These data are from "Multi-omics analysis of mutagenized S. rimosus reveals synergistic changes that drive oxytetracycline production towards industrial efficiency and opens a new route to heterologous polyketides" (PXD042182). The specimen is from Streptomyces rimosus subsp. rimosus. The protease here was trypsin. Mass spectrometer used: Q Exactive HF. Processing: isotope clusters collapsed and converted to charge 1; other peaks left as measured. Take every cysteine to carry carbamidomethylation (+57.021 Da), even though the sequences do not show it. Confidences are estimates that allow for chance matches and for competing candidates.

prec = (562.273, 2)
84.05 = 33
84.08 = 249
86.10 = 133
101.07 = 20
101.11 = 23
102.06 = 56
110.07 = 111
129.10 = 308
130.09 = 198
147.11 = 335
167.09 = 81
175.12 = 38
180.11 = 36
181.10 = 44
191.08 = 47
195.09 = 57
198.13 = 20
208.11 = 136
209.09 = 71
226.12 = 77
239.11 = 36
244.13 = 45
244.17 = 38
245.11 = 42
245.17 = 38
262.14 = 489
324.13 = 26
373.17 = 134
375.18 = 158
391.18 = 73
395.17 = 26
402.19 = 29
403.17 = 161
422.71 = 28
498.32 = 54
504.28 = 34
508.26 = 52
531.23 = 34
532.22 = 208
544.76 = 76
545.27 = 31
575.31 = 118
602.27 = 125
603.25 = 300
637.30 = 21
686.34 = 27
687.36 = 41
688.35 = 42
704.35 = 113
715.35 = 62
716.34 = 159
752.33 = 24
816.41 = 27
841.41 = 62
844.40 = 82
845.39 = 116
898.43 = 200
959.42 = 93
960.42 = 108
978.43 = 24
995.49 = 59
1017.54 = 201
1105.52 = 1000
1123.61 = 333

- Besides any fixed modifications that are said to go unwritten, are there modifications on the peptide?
  The answer is no.

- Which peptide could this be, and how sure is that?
  QPGHEALEDK
Assignment confidence: very high, 99%

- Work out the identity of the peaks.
  84.05 is immonium E-H2O; 84.08 is immonium K-NH3; 86.10 is immonium L/I; 101.07 is a1; 101.11 is immonium K; 102.06 is immonium E; 110.07 is immonium H; 129.10 is y1-H2O; 130.09 is y1-NH3; 147.11 is y1; 167.09 is internal GH-CO; 195.09 is internal GH; 198.13 is a2; 208.11 is b2-H2O; 209.09 is b2-NH3; 226.12 is b2; 244.13 is y2-H2O; 245.11 is y2-NH3; 262.14 is y2; 324.13 is internal GHE; 373.17 is y3-H2O; 391.18 is y3; 395.17 is internal GHEA; 402.19 is b4-H2O; 403.17 is b4-NH3; 422.71 is b8-H2O^2+; 531.23 is b5-H2O; 532.22 is b5-NH3; 575.31 is y5; 602.27 is b6-H2O; 603.25 is b6-NH3; 686.34 is y6-H2O; 704.35 is y6; 715.35 is b7-H2O; 716.34 is b7-NH3; 841.41 is y7; 844.40 is b8-H2O; 845.39 is b8-NH3; 898.43 is y8; 959.42 is b9-H2O; 960.42 is b9-H2O isotope; 995.49 is y9

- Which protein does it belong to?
  Succinate--CoA ligase [ADP-forming] subunit beta (sucC, A0ABY3Z1Y8), residues 219 to 228.

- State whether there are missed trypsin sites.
  No site was missed.